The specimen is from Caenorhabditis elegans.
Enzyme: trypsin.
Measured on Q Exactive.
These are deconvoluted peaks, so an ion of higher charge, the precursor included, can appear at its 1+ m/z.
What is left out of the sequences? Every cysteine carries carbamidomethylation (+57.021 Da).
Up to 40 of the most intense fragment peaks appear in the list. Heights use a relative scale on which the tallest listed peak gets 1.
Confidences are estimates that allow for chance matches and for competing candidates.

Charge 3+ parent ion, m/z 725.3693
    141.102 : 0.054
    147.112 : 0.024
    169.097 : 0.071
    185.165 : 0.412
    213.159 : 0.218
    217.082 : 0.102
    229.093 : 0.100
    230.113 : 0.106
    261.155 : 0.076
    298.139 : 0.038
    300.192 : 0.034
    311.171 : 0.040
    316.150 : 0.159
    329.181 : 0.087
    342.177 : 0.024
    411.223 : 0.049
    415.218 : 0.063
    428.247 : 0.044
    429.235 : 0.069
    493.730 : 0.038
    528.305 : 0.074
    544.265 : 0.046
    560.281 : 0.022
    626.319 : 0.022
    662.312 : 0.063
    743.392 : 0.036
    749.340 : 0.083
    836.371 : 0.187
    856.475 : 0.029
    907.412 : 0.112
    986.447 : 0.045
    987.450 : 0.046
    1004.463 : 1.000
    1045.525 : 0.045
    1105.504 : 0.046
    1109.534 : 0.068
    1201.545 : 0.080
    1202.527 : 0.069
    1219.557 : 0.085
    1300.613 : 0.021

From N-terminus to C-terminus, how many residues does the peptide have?
It has 21 residues.

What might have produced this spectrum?
LVSEVVTQVNTPASSGNTENK (very strong, 99%)

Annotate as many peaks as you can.
ion	m/z
internal PA-CO	141.102
y1	147.112
internal PA	169.097
a2	185.165
b2	213.159
internal SE	217.082
internal TQ	230.113
y2	261.155
internal VSE-H2O	298.139
b3	300.192
internal VTQ-H2O	311.171
internal VSE	316.150
internal VTQ	329.181
internal QVN	342.177
b4-H2O	411.223
internal VSEV	415.218
internal VVTQ	428.247
b4	429.235
y10-H2O++	493.730
b5	528.305
y6	662.312
y7	749.340
y8	836.371
b8	856.475
y9	907.412
y10-H2O	986.447
y10-NH3	987.450
y10	1004.463
y11	1105.504
y12-H2O	1201.545
y12-NH3	1202.527
y12	1219.557
y13-H2O	1300.613

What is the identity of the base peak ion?
m/z: 1004.463 | Ion: y10 | Description: the last 10 residues (PASSGNTENK), charge 1+

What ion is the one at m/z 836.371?
m/z 836.371: y8, the last 8 residues (SSGNTENK), charge 1+.

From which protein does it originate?
26S proteasome non-ATPase regulatory subunit 1 (rpn-2, Q18115), residues 933 to 953.

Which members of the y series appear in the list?
y1, y2, y6, y7, y8, y9, y10, y11 and y12.